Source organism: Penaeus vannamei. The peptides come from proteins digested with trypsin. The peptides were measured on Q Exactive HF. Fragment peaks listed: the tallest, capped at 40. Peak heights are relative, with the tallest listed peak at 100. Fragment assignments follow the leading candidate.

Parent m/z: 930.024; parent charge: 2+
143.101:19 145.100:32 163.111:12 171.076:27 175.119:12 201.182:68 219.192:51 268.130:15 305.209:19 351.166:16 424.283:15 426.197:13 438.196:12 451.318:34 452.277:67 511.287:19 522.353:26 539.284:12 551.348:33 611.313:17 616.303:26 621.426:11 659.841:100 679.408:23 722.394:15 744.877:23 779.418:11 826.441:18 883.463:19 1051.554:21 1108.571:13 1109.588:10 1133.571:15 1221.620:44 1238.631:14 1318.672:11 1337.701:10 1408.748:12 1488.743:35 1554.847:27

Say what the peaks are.
  451.318 y1+ +K[iTRAQ8plex]
  522.353 y2+ +A
  621.426 y3+ +V
  452.277 b1+ +[iTRAQ8plex]-F
  551.348 b2+ +V
  679.408 b3+ +Q
  1109.588 b7+
  1238.631 b8+ +E
  1337.701 b9+ +V
  1408.748 b10+ +A
  424.283 a1+

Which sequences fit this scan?
[iTRAQ8plex]-FVQSNTQEVAK[iTRAQ8plex] 99%

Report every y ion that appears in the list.
y1, y2 and y3.

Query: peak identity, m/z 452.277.
m/z 452.277 is due to b1+, that is, the first residue (F), charge 1+.

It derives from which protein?
Serrate RNA effector molecule homolog (Ars2, F8SVJ9), residues 732 to 742 (other genes whose proteins hold it: 1).

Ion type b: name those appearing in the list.
b1, b2, b3, b7, b8, b9 and b10.